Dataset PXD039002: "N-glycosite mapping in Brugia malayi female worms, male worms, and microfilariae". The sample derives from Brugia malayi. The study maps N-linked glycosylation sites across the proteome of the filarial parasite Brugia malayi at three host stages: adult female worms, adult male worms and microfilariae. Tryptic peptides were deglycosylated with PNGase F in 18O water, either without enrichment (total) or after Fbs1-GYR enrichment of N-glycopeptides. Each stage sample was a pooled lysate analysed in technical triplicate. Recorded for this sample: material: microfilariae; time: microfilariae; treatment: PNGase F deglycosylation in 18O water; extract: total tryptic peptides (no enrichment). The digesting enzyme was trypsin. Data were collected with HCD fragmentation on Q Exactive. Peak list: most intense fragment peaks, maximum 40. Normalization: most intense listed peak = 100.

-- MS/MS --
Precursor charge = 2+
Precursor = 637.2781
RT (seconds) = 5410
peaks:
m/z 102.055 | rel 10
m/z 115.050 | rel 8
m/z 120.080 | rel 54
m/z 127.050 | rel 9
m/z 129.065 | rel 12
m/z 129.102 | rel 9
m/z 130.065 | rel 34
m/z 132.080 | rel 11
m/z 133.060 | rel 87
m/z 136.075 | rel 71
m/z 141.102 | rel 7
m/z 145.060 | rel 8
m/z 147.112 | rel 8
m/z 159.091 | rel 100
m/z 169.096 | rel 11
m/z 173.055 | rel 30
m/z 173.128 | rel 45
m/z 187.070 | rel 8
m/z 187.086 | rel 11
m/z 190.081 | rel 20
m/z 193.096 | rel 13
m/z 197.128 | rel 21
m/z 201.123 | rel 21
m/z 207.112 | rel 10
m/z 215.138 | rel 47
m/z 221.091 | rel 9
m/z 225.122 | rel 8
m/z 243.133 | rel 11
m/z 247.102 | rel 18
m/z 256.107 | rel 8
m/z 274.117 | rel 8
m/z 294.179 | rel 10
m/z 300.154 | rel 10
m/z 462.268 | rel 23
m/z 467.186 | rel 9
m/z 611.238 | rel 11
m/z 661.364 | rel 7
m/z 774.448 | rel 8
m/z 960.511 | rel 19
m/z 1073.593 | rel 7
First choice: EIWSFGSGYGGN
Confidence: 99%
Calculated mass: 1272.5411 Da | Share of listed intensity explained: 65% | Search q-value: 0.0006 | Order taken from the database: E1-I2, W3-F5, G6-S7, G8-Y9
Peaks accounted for: 102.055 (a1+), 115.050 (y1-H2O+), 120.080 (immonium F), 127.050 (GS-H2O internal), 133.060 (y1+), 136.075 (immonium Y), 145.060 (GS internal), 159.091 (immonium W), 173.055 (y2-NH3+), 190.081 (y2+), 193.096 (GY-CO internal), 215.138 (a2+), 221.091 (GY internal), 225.122 (b2-H2O+), 243.133 (b2+), 247.102 (y3+), 256.107 (WS-H2O internal), 274.117 (WS internal), 467.186 (y5+), 611.238 (y7+)